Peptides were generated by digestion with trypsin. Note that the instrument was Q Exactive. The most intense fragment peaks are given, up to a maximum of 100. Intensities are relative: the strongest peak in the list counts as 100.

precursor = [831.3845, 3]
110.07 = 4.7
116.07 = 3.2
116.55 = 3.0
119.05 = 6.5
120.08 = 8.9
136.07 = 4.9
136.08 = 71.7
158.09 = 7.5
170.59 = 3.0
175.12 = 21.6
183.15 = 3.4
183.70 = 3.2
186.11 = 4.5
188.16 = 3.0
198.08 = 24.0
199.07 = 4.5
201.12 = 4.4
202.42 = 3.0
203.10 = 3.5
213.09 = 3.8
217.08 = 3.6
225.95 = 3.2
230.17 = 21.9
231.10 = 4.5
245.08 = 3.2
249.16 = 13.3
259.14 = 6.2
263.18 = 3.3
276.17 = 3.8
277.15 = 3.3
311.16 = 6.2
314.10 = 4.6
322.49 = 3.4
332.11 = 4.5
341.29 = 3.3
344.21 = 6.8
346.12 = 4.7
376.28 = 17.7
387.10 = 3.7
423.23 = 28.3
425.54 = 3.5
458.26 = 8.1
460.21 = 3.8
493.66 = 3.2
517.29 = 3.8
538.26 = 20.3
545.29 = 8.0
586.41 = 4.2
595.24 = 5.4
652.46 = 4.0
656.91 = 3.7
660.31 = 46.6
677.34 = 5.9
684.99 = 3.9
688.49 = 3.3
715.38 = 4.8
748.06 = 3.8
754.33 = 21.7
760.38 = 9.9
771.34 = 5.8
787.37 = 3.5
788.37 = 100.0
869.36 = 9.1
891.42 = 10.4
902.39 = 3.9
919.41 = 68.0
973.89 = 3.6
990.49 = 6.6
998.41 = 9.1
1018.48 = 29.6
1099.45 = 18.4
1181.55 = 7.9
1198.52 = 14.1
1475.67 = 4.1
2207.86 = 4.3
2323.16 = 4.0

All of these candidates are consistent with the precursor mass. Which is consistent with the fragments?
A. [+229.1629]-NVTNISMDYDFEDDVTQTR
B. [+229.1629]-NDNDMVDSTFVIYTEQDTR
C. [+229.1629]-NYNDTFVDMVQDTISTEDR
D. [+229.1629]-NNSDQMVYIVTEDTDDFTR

Select D ([+229.1629]-NNSDQMVYIVTEDTDDFTR). In terms of matched b and y ions, the counts are 3 for A, 3 for B, 2 for C and 18 for D.

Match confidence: very strong, 99%
Fragment annotation: [(120.08, "imm. F"), (136.08, "imm. Y"), (158.09, "y1-17"), (175.12, "y1"), (199.07, "int DT-18"), (201.12, "int VT"), (203.10, "int TE-28"), (213.09, "int TE-18"), (217.08, "int DT"), (230.17, "whole tag"), (231.10, "int TE"), (245.08, "int ED"), (249.16, "int YI-28"), (259.14, "y2-17"), (276.17, "y2"), (277.15, "int YI"), (314.10, "int DTD-18"), (332.11, "int DTD"), (344.21, "b1"), (346.12, "int TED"), (423.23, "y3"), (458.26, "b2"), (517.29, "a3"), (538.26, "y4"), (545.29, "b3"), (660.31, "b4"), (754.33, "y6"), (760.38, "a5"), (771.34, "b5-17"), (787.37, "y13^2+"), (788.37, "b5"), (869.36, "y7"), (891.42, "a6"), (902.39, "b6-17"), (919.41, "b6"), (990.49, "a7"), (998.41, "y8"), (1018.48, "b7"), (1099.45, "y9"), (1181.55, "b8"), (1198.52, "y10")]